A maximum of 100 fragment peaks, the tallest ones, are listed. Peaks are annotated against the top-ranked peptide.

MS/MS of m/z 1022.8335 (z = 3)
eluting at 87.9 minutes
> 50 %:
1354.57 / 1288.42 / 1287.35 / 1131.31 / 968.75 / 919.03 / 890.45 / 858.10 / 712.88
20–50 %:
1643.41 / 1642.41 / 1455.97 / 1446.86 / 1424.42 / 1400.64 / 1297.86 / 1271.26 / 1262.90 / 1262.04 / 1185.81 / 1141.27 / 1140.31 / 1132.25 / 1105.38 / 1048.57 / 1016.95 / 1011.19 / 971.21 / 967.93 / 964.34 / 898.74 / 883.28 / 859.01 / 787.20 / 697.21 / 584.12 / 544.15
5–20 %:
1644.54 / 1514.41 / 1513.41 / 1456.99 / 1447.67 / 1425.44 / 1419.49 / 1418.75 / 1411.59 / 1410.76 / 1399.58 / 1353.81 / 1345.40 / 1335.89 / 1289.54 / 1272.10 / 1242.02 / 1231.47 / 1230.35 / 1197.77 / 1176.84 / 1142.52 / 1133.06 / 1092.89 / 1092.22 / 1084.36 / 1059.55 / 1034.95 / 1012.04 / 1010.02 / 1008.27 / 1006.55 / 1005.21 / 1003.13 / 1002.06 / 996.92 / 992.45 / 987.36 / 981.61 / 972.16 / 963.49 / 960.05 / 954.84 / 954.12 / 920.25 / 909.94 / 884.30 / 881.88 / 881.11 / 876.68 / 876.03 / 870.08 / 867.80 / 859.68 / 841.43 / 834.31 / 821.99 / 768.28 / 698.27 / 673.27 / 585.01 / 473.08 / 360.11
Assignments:
ion	m/z
y4	473.08
y5	544.15
b3	584.12
b3 isotope	585.01
b4	697.21
b4 isotope	698.27
y13 2+	712.88
y7	787.20
y15 2+	834.31
y8	858.10
y8 isotope	859.01
b14-H2O 2+	881.11
b5	883.28
b5 isotope	884.30
b14 2+ or y24 3+	890.45
b15 2+	919.03
y18 2+	964.34
b16 2+	968.75
y9	971.21
y9 isotope	972.16
b7	1011.19
b7 isotope	1012.04
b17 2+	1048.57
y21 2+	1092.22
b18 2+	1105.38
y10	1131.31
y10 isotope	1132.25
b8 or b19 2+	1140.31
y22 2+	1185.81
b20 2+	1197.77
y11	1230.35
y11 isotope	1231.47
y23 2+	1242.02
b21 2+	1262.04
y12	1287.35
y12 isotope	1288.42
b22 2+	1297.86
b23 2+	1354.57
b11	1399.58
y13	1424.42
y13 isotope	1425.44
b12	1513.41
b12 isotope	1514.41
b13	1642.41
b13 isotope	1643.41
Ranking:
1. [+229.1629]-PAWLWGAEMGANEHGVC[+57.0215]IANEAINAR | 99%
Modified residues: a TMT 6/10/11-plex tag on the N-terminus and carbamidomethylation on C17
Chemical formula: C131[13C]4H205N38[15N]O39S2
Monoisotopic mass: 3065.4803 Da
Explained intensity: 65%
Backbone bonds with an ion: 18 of 25
Source protein: Secernin-1 (Scrn1, Q9CZC8)
Location: 73-98
Species: Mus musculus
Observed mass: 3065.479 Da

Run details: This sample is of Mus musculus origin. Digestion protease: trypsin. Ion dissociation was performed by CID. Fragment m/z values are accurate only to about 0.5.